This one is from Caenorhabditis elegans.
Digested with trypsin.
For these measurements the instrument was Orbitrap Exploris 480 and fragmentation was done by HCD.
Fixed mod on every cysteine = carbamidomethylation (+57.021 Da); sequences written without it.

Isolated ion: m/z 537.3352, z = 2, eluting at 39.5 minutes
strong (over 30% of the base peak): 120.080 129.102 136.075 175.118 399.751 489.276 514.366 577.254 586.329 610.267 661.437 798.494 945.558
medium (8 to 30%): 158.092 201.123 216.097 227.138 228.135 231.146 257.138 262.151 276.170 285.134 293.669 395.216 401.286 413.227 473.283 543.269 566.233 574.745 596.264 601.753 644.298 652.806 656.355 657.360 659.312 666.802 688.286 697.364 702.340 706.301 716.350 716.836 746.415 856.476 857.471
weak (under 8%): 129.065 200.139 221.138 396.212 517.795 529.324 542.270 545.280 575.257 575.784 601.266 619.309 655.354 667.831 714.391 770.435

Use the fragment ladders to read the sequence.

The precursor is at m/z 537.3352, its charge is 2+, and its neutral mass is 1072.656 Da.

Reading the y ions from the C-terminus, with water plus a proton (19.018) as the start:
y1 175.118: +156.100 = R
y3 401.286: +226.168 = a gap consistent with L/I + L/I
y4 514.366: +113.080 = L/I
y5 661.437: +147.071 = F
y6 798.494: +137.057 = H
y7 945.558: +147.064 = F
From the last y ion up to MH+: 128.11 = K

Reading the b ions from the N-terminus, with a proton (1.007) as the start:
b2 276.170: +275.163 = a gap, perhaps F + K
b3 413.227: +137.057 = H

These steps get as far as KFHFL<gap 226.168>R, leaving the gaps open. Leu and Ile weigh the same, so both are written L.

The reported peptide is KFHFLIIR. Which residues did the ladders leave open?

226.168: II, 226.168 by calculation
The peptide's calculated mass is 1072.655 Da.

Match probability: 0.99
Fragment ions: y1 175.118, y3 401.286, y4 514.366, y5 661.437, y6 798.494, y6^2 399.751, y7 945.558, y7^2 473.283, b2 276.170, b3 413.227, y1-17 158.092, b3-18 395.216, b4-17 543.269, b5-17 656.355, imm. F 120.080